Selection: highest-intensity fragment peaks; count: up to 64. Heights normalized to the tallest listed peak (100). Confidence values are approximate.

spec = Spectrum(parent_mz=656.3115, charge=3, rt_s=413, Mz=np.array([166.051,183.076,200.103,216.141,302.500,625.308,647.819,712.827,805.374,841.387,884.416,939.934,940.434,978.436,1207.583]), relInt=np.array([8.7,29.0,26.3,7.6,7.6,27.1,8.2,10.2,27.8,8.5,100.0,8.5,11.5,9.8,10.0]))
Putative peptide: AQSASVSETKSEKEDNEK
Reliability: 60%
Measured neutral mass: 1965.913 Da
Ions assigned: 183.08 (b2-NH3), 200.10 (b2), 805.37 (y14^2), 884.42 (y16^2), 939.93 (y17-NH3^2), 940.43 (y17-NH3^2 isotope), 978.44 (y8), 1207.58 (y10)

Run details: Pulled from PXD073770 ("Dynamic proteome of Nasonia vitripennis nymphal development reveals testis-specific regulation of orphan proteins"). Taxonomy: Nasonia vitripennis. The peptides come from proteins digested with trypsin. The experiment used Q Exactive HF as its mass spectrometer.